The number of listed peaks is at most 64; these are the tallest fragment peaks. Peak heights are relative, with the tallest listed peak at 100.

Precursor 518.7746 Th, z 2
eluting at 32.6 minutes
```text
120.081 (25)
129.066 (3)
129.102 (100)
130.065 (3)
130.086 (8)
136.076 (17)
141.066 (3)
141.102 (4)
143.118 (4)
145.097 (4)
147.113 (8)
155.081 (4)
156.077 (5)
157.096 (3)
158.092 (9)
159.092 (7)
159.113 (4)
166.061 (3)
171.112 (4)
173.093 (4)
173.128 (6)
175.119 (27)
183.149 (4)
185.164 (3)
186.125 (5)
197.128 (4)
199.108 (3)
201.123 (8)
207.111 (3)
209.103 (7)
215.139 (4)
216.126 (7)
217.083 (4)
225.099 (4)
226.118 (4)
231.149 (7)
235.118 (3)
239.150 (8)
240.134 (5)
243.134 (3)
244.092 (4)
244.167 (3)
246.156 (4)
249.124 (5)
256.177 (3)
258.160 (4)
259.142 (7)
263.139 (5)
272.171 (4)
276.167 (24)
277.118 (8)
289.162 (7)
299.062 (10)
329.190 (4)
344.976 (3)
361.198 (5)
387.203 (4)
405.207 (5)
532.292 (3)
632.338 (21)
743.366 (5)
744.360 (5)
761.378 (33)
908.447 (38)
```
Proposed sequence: KFEINETR
Probability correct: 0.99
Modified residues: none
Chemical formula: C45H73N13O15
Theoretical neutral mass: 1035.5349 Da
Mass error: -0.3 ppm
Backbone bonds with an ion: 6 of 7
Stretches of unproven order: I4-N5
Peak assignments: 120.081: imm F; 158.092: y1-NH3; 175.119: y1; 258.160: b2-H2O; 259.142: b2-NH3; 276.167: b2; 387.203: b3-H2O; 405.207: b3; 632.338: b5; 743.366: b6-H2O; 744.360: b6-NH3; 761.378: b6; 908.447: y7

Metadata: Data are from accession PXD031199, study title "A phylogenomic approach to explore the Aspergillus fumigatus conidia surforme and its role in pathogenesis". Digested with trypsin. Instrument used: Q Exactive HF.